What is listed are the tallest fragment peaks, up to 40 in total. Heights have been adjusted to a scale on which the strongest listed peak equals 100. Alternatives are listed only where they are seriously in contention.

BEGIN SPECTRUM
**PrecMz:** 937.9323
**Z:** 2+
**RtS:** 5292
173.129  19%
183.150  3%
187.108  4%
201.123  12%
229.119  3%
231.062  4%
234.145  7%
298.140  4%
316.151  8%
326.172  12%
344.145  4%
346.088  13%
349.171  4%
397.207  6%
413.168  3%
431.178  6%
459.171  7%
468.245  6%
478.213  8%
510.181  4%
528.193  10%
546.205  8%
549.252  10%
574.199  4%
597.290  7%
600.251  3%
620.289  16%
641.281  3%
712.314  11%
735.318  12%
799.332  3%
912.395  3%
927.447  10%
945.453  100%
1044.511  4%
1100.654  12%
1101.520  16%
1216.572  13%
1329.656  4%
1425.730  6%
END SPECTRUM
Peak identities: 234.145 y2, 349.171 y3, 478.213 y4, 549.252 y5, 620.289 y6, 735.318 y7, 945.453 y9, 1216.572 y12, 1329.656 y13, 201.123 b2, 316.151 b3, 431.178 b4, 546.205 b5, 927.447 y9-H2O, 298.140 b3-H2O, 413.168 b4-H2O, 528.193 b5-H2O, 641.281 b6-H2O, 912.395 b9-H2O, 173.129 a2, 229.119 internal-LD, 231.062 internal-DD, 326.172 internal-PLD, 344.145 internal-LDD, 346.088 internal-DDD, 397.207 internal-PLDA, 459.171 internal-LDDD, 468.245 internal-PLDAA, 597.290 internal-PLDAAE
Likeliest peptide: SLDDDLDGVPLDAAEDSK
Probability correct: 99%
PTMs: none; Formula: C77H123N19O35; Calculated monoisotopic mass: 1873.8429 Da; Explained intensity: 82%; Bond coverage: 12 of 17; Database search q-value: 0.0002; Order taken from the database: S1-L2, D7-V9, P10-L11, S17-K18

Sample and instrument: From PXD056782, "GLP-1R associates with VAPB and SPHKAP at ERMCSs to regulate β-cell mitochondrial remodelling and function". This sample is of Rattus norvegicus origin. Sample details: material: beta cell line (insulinoma cells); extract: anti-FLAG co-immunoprecipitate, on-bead tryptic digest. Digestion of the proteins employed trypsin. Acquired on Q Exactive with HCD.